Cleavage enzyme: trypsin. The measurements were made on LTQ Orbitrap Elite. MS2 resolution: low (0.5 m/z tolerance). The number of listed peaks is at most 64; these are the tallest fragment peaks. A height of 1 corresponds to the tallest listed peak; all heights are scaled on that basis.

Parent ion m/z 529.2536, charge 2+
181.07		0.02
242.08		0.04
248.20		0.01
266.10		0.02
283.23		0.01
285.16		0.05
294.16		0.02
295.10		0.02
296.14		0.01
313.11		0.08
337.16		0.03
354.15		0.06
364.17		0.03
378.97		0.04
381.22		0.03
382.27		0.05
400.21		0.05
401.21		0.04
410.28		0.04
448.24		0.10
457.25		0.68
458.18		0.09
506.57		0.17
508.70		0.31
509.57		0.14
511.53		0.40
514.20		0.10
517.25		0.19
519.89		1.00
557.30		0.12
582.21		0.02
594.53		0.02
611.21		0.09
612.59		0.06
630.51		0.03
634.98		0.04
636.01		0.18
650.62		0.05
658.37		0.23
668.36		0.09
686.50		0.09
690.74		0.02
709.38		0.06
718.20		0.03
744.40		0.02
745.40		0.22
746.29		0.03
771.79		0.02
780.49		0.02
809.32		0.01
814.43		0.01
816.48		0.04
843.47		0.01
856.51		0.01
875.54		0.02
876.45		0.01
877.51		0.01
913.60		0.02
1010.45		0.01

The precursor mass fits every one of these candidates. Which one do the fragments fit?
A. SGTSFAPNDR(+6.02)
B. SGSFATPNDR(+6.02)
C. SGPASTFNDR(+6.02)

Answer C: SGPASTFNDR(+6.02). Looking at matched b and y ions, we get 6 for A, 7 for B and 13 for C.

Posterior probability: 0.99
Identified fragments:
ion	m/z
y3	410.28
y4	557.30
y5	658.37
y6	745.40
y7	816.48
y8²⁺	457.25
b3	242.08
b4	313.11
b5	400.21
y8-H2O²⁺	448.24
b5-H2O	382.27
b8-H2O	744.40
a4	285.16
precursor-H2O²⁺	519.89
y6 iso1	746.29